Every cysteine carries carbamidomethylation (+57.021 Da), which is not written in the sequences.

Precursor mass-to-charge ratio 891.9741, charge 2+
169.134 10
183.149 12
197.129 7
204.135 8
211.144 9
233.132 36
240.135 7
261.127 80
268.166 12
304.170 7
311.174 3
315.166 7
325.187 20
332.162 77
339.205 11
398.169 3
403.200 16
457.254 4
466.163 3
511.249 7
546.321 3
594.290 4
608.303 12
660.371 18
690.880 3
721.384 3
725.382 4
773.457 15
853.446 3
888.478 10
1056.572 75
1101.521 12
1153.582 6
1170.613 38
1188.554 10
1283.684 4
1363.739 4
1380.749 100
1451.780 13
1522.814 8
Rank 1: M[Oxidation]LAAPINPADINTIQGK (very strong)
Modified residues: oxidation on M1
Formula: C77H131N21O25S
Calculated mass: 1781.9346 Da
Mass error: -0.5 ppm
Intensity explained: 92%
Neutral mass: 1781.934 Da
Ions assigned: internal PI-CO (183.149) | b2-CH4SO+ (197.129) | y2+ (204.135) | internal PI (211.144) | a2+ (233.132) | internal AAP (240.135) | b2+ (261.127) | b3-CH4SO+ (268.166) | a3+ (304.170) | y3-NH3+ (315.166) | internal PIN (325.187) | b3+ (332.162) | b4-CH4SO+ (339.205) | internal NPAD (398.169) | b4+ (403.200) | internal PADIN (511.249) | y5+ (546.321) | internal PINPAD (608.303) | y6+ (660.371) | y13++ (690.880) | y7+ (773.457) | y8+ (888.478) | y10+ (1056.572) | y11-NH3+ (1153.582) | y11+ (1170.613) | y12+ (1283.684) | y13-NH3+ (1363.739) | y13+ (1380.749) | b14+ (1451.780) | y15+ (1522.814)

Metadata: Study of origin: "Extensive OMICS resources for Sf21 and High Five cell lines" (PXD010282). Organisms in this study: Spodoptera frugiperda and Trichoplusia ni. Sample details: strain: High Five; material: cells; extract: tryptic peptides, high pH reversed-phase prefractionated; method: MaxQuant Andromeda peak list, HCD FTMS. Enzyme used for proteolysis: trypsin. Note that fragments of known charge are reported as if singly charged.